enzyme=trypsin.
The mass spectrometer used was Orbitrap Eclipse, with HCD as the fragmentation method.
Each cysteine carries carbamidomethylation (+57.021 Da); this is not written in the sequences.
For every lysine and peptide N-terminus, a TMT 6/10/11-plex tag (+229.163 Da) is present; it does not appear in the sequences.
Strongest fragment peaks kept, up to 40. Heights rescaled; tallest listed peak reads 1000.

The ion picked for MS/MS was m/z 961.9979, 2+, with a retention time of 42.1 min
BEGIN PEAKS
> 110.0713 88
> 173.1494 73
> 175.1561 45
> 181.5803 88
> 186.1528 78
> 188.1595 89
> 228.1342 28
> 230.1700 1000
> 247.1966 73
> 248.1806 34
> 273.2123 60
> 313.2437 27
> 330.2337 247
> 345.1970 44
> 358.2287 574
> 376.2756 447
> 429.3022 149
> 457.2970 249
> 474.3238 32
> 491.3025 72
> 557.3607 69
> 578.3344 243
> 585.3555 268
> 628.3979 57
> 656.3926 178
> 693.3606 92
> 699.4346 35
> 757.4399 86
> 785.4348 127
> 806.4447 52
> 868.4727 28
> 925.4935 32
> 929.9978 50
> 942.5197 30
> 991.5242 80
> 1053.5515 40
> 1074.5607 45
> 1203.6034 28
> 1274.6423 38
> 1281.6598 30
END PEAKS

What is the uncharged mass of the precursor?
The m/z less the proton mass (1.00728), all multiplied by 2, is 1921.981 Da.

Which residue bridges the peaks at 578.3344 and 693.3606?
The spacing comes out at 115.0262. That corresponds to aspartate (D), residue mass 115.0269.

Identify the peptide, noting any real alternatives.
QVQAEM[Oxidation]GQIDSDK
Probability: 99%
Lower-ranked matches: none close

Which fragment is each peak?
228.1342 is int(VQ), 230.1700 is intact tag, 330.2337 is a1, 358.2287 is b1, 376.2756 is y1, 429.3022 is a2, 457.2970 is b2, 491.3025 is y2, 557.3607 is a3, 578.3344 is y3, 585.3555 is b3, 628.3979 is a4, 656.3926 is b4, 693.3606 is y4, 757.4399 is a5, 785.4348 is b5, 806.4447 is y5, 868.4727 is b6-CH4SO, 925.4935 is b7-CH4SO, 929.9978 is prec-CH4SO++, 991.5242 is y7, 1053.5515 is b8-CH4SO, 1074.5607 is y8-CH4SO, 1203.6034 is y9-CH4SO, 1274.6423 is y10-CH4SO, 1281.6598 is b10-CH4SO